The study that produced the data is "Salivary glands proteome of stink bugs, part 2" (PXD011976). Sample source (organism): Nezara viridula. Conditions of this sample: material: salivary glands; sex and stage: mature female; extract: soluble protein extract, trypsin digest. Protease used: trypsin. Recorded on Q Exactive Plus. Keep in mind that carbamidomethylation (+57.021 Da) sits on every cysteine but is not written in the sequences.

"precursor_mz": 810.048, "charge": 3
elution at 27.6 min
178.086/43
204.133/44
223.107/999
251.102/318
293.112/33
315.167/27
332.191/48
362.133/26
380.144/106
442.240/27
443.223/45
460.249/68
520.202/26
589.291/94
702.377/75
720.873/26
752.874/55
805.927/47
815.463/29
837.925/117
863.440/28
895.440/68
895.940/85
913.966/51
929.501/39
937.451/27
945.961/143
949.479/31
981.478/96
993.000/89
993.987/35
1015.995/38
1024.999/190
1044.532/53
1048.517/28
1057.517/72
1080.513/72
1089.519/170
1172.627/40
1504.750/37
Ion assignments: y2 +GK at 204.13, y3 +Q at 332.19, y4 +Q at 460.25, y5 +E at 589.29, y6 +L at 702.38, y7 +L at 815.46, y8 +N at 929.50, y9 +D at 1044.53, y10 +K at 1172.63, y13 +NAM(ox) at 1504.75, y13++ at 752.87, y15++ +GI at 837.93, y16++ +D at 895.44, y17++ +T at 945.96, y18++ +A at 981.48, y19++ +S at 1025.00, y20++ +E at 1089.52, b2 +SY at 251.10, b3 +E at 380.14, y3-NH3 at 315.17, y4-H2O at 442.24, y4-NH3 at 443.22, y13-CH4SO++ at 720.87, y15-CH4SO++ at 805.93, y16-CH4SO++ at 863.44, y17-CH4SO++ at 913.97, y17-NH3++ at 937.45, y18-CH4SO++ at 949.48, y19-CH4SO++ at 993.00, y19-H2O++ at 1016.00, y20-CH4SO++ at 1057.52, y20-H2O++ at 1080.51, b3-H2O at 362.13, b5-H2O at 520.20, a2 at 223.11, int(YE) at 293.11, y16++ isotope at 895.94
Candidates, best first:
  SYESATDGINAM(ox)KDNLLEQQGK, probability 99%
Mods: oxidation on M12 | Molecular formula: C100H162N28O40S | Calculated mass: 2427.1224 Da | Matched intensity: 97% | Bond coverage: 16 of 21 | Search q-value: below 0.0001 | Species: Nezara viridula | Order taken from the database: S1-Y2, G8-I9, N10-M12, G21-K22